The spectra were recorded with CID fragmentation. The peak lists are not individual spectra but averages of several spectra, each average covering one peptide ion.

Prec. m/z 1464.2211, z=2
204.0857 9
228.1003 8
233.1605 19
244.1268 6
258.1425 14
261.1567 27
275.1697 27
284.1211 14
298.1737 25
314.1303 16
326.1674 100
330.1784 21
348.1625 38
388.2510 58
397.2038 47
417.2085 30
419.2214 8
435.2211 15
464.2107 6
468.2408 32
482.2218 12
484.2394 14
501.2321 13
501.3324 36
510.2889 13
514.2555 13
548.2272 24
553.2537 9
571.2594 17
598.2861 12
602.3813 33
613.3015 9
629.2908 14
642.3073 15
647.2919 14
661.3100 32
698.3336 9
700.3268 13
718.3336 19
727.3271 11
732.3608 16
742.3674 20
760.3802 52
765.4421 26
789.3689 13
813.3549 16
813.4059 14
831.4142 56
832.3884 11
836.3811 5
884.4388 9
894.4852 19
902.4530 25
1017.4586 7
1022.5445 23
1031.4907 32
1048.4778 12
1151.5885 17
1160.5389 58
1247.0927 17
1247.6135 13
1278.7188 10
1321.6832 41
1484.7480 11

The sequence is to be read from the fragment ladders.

The precursor is at m/z 1464.2211, its charge is 2+, and its neutral mass is 2926.428 Da.

y ladder from the C-terminus, baseline water + proton = 19.018:
y2 275.1697: +256.1519 = a gap (could be K + Q, in either order)
y3 388.2510: +113.0813 = L/I
y4 501.3324: +113.0814 = L/I
y5 602.3813: +101.0489 = T
y6 765.4421: +163.0608 = Y
y7 894.4852: +129.0431 = E
y8 1022.5445: +128.0593 = Q
y9 1151.5885: +129.0440 = E
y11 1321.6832: +170.0947 = a gap (could be A + V, or G + L/I, in either order)
y12 1484.7480: +163.0648 = Y
Whole peptide (MH+) minus the last y ion: 1442.69 = a gap, not read here

Reading the b ions from the N-terminus, with a proton (1.007) as the start:
b2 261.1567: +260.1494 = a gap (could be F + L/I, in either order)
b4 435.2211: +174.0644 = a gap (could be A + C, or S + S, in either order)
b6 661.3100: +226.0889 = a gap (could be E + P, in either order)
b7 760.3802: +99.0702 = V
b8 831.4142: +71.0340 = A
b9 902.4530: +71.0388 = A
b10 1031.4907: +129.0377 = E
b11 1160.5389: +129.0482 = E

Given the precursor mass, the b ion at 1160.5389 and the y ion at 1484.7480 break bonds that are 283.16 apart: a gap, not read here

Result: [260.1494][174.0644][226.0889]VAAEE[283.16]Y[170.0947]EQEYTLL[256.1519], incomplete where a mass is shown. Read L as L or I.

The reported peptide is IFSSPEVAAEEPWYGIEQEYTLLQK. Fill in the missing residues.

The gap of 260.1494 is IF, calculated 260.152.
The gap of 174.0644 is SS, calculated 174.064.
The gap of 226.0889 is PE, calculated 226.095.
The gap of 283.16 is PW, calculated 283.132.
The gap of 170.0947 is GI, calculated 170.106.
The gap of 256.1519 is QK, calculated 256.154.
Whole peptide: calculated 2926.428 Da, measured 2926.428.

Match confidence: very strong
Peaks accounted for: a_2 (233.16); y_2-NH3 (258.14); b_2 (261.16); y_2 (275.17); internal SPE (314.13); internal PEV (326.17); b_3-H2O (330.18); y_3 (388.25); internal PEVA (397.20); b_4-H2O (417.21); b_4 (435.22); internal PEVAA (468.24); y_4 (501.33); b_5-H2O (514.26); y_5 (602.38); b_6 (661.31); b_7-H2O (742.37); b_7 (760.38); y_6 (765.44); b_8-H2O (813.41); b_8 (831.41); y_14++ (884.44); y_7 (894.49); b_9 (902.45); y_8 (1022.54); b_10 (1031.49); y_9 (1151.59); b_11 (1160.54); y_21++ (1247.09); y_21++ M+1 (1247.61); y_11 (1321.68); y_12 (1484.75)